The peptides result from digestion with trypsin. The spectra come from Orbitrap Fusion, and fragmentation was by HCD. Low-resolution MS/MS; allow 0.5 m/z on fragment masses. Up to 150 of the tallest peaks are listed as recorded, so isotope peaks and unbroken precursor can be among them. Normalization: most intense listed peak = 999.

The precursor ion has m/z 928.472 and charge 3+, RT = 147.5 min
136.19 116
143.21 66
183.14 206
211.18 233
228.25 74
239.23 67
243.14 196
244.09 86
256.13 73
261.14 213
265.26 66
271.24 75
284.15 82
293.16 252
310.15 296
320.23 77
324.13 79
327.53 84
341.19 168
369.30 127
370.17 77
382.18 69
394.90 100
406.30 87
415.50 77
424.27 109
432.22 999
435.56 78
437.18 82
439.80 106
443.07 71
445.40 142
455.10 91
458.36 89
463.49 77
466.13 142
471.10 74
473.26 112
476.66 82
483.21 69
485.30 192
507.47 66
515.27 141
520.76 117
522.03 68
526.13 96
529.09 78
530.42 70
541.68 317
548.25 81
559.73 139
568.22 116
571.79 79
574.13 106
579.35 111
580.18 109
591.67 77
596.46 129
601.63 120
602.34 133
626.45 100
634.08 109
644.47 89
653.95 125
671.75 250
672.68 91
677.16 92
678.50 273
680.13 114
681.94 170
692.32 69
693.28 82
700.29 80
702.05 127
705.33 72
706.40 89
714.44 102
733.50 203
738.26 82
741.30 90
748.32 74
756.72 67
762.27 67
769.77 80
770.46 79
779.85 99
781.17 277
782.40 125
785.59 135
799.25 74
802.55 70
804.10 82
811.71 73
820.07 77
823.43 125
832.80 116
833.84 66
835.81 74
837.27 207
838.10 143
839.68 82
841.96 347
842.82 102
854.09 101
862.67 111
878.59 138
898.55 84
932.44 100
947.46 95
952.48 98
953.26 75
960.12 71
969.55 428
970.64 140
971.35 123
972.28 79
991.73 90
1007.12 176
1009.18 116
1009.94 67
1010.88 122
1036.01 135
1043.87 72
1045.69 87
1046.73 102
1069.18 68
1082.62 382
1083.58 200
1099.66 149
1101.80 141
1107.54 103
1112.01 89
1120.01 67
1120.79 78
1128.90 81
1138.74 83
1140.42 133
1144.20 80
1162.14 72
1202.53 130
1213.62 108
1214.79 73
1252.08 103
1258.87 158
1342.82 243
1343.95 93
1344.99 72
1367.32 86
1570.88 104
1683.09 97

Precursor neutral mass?
2782.394 Da, found by subtracting 1.00728 from the m/z and multiplying the difference by 3.

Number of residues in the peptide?
Length: 25 residues.

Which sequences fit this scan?
HLEGMSDQAIMELNLPTGIPIVYEL
How sure: secure, 99%

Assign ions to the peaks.
Y immonium: 136.19
y2: 261.14
y3-H2O: 406.30
y3: 424.27
b9^2: 485.30
b10^2: 541.68
y6: 733.50
b7: 770.46
b14^2: 785.59
b15^2: 841.96
b8: 898.55
b9-NH3: 952.48
b9 or b18^2: 969.55
b10: 1082.62
b10 iso1: 1083.58
y10: 1101.80
b11: 1213.62
y14: 1570.88

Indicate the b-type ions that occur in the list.
b7, b8, b9, b10, b11, b14 and b15.